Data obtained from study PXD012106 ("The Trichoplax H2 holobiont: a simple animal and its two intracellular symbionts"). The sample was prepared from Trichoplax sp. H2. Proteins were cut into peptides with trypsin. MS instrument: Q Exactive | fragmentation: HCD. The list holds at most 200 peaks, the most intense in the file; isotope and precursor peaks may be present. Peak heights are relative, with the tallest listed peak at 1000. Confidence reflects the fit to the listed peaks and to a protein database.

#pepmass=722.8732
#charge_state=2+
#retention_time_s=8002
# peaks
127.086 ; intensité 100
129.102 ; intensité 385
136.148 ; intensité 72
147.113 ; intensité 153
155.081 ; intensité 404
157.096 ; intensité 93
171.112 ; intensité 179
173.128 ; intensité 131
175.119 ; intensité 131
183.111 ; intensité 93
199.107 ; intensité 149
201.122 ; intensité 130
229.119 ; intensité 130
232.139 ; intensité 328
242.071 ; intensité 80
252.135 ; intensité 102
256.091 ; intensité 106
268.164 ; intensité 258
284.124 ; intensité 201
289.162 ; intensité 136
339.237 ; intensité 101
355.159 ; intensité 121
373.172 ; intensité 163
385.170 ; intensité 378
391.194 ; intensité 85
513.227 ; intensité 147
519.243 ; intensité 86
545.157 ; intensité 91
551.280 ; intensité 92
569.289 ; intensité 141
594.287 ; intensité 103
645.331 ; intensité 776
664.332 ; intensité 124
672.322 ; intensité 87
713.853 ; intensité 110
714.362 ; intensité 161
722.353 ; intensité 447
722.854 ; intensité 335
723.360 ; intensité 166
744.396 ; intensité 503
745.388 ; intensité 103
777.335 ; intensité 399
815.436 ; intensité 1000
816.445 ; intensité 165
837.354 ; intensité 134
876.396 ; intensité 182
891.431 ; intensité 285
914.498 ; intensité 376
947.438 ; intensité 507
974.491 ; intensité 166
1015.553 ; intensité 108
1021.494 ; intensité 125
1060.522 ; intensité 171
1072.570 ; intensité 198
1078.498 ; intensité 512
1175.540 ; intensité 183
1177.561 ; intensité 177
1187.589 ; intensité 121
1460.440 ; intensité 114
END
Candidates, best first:
1. GPLVGAIDQGTSSSR (99%)
Mods: none
Precursor error: +0.1 ppm
Matched intensity: 20%
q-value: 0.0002
Protein: Probable glycerol kinase (TRIADDRAFT_20207, B3RIG4)
Residues: 6-20
Neutral mass: 1443.732 Da
Explained peaks:
127.09,a2
155.08,b2
175.12,y1
268.16,b3
519.24,y5-H2O
594.29,y6
713.85,precursor-H2O++
714.36,precursor-NH3++
837.35,y8
1021.49,y10
1060.52,y11-H2O
1078.50,y11
1177.56,y12